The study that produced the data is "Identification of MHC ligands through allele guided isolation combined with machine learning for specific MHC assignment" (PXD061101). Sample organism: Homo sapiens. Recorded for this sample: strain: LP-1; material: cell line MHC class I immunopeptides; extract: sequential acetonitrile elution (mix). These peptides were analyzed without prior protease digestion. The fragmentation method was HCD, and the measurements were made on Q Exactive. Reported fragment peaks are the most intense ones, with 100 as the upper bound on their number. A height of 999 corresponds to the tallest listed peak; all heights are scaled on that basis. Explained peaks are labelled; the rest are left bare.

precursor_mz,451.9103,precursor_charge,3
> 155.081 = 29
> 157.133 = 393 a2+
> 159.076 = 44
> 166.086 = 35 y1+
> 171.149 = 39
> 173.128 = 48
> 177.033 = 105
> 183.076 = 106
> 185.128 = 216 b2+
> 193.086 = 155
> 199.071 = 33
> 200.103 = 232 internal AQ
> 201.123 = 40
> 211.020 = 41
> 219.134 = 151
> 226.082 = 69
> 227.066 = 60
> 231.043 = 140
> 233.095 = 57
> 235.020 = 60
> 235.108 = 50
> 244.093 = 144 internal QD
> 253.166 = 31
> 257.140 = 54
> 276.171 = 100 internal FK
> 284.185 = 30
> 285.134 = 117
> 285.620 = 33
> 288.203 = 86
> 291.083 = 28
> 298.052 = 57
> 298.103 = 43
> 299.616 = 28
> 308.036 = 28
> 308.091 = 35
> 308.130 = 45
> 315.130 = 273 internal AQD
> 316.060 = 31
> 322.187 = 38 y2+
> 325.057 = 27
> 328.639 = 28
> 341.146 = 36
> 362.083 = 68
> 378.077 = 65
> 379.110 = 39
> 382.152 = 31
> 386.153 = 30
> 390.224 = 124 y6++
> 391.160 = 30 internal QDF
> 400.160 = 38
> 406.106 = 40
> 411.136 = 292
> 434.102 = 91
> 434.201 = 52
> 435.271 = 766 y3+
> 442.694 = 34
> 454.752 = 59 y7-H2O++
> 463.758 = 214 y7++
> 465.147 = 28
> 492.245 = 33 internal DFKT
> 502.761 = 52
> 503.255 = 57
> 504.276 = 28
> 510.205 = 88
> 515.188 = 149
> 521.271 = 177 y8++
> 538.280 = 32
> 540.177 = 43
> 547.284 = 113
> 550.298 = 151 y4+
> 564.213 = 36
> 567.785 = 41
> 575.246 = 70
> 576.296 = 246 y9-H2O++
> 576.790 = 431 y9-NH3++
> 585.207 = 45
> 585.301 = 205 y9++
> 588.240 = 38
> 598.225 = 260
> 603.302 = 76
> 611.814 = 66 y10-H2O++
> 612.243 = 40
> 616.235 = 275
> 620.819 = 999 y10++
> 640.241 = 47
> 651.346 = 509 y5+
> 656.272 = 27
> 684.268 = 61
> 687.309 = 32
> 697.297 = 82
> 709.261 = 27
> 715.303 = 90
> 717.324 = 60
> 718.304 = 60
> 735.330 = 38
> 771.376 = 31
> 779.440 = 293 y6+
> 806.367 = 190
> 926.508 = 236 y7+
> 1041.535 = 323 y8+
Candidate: IAQDFKTDLRF (prob. 0.99)
PTMs: none | Monoisotopic mass: 1352.7089 Da | Matched intensity: 56% | Bonds covered: 10 of 10 | Stretches of unproven order: none